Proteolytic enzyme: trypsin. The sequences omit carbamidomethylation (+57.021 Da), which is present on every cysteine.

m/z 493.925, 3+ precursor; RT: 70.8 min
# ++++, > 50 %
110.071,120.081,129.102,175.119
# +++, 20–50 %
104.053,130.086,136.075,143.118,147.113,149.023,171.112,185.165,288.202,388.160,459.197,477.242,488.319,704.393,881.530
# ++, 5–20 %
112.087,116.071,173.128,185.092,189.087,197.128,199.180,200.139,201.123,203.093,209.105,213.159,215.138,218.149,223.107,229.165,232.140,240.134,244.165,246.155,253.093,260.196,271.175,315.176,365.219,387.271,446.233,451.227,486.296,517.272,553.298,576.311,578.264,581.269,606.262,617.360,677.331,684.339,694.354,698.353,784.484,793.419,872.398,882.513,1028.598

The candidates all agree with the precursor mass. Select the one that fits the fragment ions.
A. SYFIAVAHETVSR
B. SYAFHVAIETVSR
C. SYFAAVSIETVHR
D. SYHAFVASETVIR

D, peptide SYHAFVASETVIR.

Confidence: firm, 99%
Annotated peaks: [(110.071, "imm(H)"), (112.087, "imm(R-17)"), (120.081, "imm(F)"), (136.075, "imm(Y)"), (175.119, "y1"), (223.107, "a2"), (271.175, "y2-17"), (288.202, "y2"), (387.271, "y3"), (388.160, "b3"), (459.197, "b4"), (488.319, "y4"), (606.262, "b5"), (617.360, "y5"), (704.393, "y6")]